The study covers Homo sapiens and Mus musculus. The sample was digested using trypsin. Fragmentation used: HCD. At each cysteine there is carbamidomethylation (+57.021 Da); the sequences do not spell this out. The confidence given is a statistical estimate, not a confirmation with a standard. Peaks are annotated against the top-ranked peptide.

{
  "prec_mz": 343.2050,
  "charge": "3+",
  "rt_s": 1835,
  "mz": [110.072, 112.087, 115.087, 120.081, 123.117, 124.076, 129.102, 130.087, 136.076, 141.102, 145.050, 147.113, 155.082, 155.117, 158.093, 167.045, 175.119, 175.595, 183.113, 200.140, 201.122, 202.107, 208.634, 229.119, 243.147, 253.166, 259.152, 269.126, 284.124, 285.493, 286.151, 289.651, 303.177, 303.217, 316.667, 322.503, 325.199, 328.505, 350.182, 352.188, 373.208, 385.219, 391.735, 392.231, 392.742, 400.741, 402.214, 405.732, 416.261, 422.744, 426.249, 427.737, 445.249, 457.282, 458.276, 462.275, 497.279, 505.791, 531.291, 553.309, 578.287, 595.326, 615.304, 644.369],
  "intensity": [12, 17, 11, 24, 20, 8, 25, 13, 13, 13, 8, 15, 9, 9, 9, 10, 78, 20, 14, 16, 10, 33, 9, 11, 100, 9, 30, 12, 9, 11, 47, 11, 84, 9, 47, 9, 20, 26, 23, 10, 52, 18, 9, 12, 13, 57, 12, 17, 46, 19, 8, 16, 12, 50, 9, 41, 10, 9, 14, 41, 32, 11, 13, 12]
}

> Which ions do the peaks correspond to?
m/z 175.12: y1+ +R
m/z 303.18: y2+ +Q
m/z 416.26: y3+ +L
m/z 208.63: y3++
m/z 531.29: y4+ +D
m/z 644.37: y5+ +L
m/z 400.74: y6++ +R
m/z 457.28: y7++ +L
m/z 158.09: y1-NH3+
m/z 286.15: y2-NH3+
m/z 391.74: y6-H2O++
m/z 392.23: y6-NH3++
m/z 200.14: a2+
m/z 385.22: internal RLD
m/z 112.09: Imm-R-NH3

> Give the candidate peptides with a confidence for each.
1) NLRLDLQR 99%